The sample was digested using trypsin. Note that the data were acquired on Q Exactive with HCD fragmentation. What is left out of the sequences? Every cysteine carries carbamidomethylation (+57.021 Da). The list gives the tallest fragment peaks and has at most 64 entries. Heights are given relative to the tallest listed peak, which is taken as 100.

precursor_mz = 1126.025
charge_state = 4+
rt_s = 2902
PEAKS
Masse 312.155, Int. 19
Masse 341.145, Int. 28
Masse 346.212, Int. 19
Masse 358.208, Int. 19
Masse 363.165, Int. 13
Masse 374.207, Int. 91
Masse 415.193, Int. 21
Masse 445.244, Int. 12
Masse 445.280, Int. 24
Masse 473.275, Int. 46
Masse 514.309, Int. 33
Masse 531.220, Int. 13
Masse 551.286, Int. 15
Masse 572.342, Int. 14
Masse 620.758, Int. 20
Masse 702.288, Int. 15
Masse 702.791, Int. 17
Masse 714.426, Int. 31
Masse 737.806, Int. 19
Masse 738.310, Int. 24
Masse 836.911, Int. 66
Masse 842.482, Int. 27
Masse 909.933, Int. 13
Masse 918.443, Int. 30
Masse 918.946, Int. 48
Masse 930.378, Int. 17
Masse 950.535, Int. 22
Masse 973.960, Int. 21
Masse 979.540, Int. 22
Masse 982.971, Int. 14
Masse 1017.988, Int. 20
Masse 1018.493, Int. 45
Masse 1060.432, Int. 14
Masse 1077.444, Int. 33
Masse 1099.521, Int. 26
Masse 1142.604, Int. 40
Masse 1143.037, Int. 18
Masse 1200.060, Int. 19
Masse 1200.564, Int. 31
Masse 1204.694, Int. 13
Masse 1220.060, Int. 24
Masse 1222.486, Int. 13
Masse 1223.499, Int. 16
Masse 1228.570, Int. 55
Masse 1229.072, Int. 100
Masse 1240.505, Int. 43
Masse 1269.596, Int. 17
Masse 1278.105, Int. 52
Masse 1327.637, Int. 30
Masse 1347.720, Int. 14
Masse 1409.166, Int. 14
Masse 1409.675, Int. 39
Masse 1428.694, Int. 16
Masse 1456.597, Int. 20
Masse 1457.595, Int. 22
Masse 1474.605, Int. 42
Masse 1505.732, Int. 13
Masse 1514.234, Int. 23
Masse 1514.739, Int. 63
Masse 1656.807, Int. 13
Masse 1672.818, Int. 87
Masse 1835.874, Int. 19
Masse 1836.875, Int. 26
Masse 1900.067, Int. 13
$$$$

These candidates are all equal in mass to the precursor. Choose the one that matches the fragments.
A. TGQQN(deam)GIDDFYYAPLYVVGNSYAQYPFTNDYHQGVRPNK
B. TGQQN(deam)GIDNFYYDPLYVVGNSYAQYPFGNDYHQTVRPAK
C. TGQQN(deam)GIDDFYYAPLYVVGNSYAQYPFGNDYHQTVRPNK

Option: C; peptide: TGQQN(deam)GIDDFYYAPLYVVGNSYAQYPFGNDYHQTVRPNK.

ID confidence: 90%
Peaks accounted for:
358.208	y3+
514.309	y4+
714.426	y6+
842.482	y7+
979.540	y8+
1142.604	y9+
1428.694	y12+
1672.818	y14+
836.911	y14++
1835.874	y15+
918.443	y15++
1017.988	y17++
1099.521	y18++
1143.037	y19++
1200.060	y20++
1228.570	y21++
1278.105	y22++
1327.637	y23++
1409.166	y24++
1514.234	y26++
415.193	b4+
930.378	b9+
1077.444	b10+
1240.505	b11+
1474.605	b13+
909.933	y15-NH3++
973.960	y16-NH3++
1220.060	y21-NH3++
1269.596	y22-NH3++
1505.732	y26-NH3++
1456.597	b13-H2O+
363.165	int. YAQ
374.207	int. PLY
445.244	int. YAPL
473.275	int. PLYV
531.220	int. PFGND
572.342	int. PLYVV
918.946	y15++ iso1
1018.493	y17++ iso1
1200.564	y20++ iso1
1229.072	y21++ iso1
1409.675	y24++ iso1
1457.595	b13-H2O+ iso1
1514.739	y26++ iso1
1836.875	y15+ iso1